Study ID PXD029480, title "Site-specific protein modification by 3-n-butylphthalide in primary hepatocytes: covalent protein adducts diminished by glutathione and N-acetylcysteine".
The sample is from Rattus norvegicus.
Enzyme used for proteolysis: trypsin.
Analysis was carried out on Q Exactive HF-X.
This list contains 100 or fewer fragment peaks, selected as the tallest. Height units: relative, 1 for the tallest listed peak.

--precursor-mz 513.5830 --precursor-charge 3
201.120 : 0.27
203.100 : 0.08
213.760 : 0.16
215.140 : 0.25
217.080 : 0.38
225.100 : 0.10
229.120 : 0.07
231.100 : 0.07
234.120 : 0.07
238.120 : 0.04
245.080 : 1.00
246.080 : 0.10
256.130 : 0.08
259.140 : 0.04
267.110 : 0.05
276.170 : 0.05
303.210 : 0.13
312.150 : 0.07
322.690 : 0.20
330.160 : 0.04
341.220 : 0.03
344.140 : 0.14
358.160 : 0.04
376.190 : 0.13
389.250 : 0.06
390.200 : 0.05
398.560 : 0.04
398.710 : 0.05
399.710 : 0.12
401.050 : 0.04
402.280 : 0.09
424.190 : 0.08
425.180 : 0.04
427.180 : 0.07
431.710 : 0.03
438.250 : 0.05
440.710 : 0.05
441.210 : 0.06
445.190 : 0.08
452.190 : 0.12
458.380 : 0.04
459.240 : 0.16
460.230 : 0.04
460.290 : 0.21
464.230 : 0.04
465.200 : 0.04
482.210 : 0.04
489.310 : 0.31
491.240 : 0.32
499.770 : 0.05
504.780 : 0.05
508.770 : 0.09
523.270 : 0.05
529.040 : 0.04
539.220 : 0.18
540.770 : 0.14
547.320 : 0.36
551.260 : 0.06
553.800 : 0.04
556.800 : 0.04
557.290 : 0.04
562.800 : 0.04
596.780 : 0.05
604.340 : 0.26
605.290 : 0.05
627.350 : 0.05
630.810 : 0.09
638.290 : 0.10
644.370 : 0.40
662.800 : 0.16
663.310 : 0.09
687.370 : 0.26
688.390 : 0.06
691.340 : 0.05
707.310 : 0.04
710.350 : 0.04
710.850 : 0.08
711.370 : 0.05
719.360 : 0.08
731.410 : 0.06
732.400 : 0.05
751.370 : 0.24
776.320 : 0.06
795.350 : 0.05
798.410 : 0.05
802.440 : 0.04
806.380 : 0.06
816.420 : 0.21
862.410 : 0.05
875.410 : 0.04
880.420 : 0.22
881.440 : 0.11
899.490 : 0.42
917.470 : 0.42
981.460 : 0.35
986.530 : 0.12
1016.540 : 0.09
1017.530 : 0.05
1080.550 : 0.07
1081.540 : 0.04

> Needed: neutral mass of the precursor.
A neutral mass of 1537.727 Da follows from (m/z − 1.00728) × 3.

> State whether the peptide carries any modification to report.
The answer is yes: oxidation on M8.

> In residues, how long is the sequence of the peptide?
13 residues.

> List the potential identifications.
{"TIDEVTEM(+15.99)DSVKR": "almost certain, 99%"}

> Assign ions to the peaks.
b2 = 215.140, y2 = 303.210, b3-H2O = 312.150, b3 = 330.160, internal-IDE = 358.160, y6 2+ = 376.190, y3 = 402.280, y7-H2O 2+ = 431.710, y7 2+ = 440.710, internal-DEVT = 445.190, y4 = 489.310, y8 2+ = 491.240, y9-CH4SO 2+ = 508.770, y9 2+ = 540.770, y10-NH3 2+ = 596.780, y5 = 604.340, y10 2+ = 605.290, y11 2+ = 662.800, y6-CH4SO = 687.370, y12-H2O 2+ = 710.350, y12 2+ = 719.360, y6 = 751.370, y7-CH4SO = 816.420, y7-H2O = 862.410, y7 = 880.420, y8-CH4SO = 917.470, y8 = 981.460, y9 = 1080.550

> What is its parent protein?
Epiplakin 1 (Eppk1, A0A8I6AHY5), residues 2729 to 2741.

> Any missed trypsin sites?
1 missed, following K12.

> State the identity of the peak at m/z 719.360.
The peak at m/z 719.360 is y12 2+: the last 12 residues (IDEVTEMDSVKR), charge 2+.

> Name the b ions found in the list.
b2 and b3.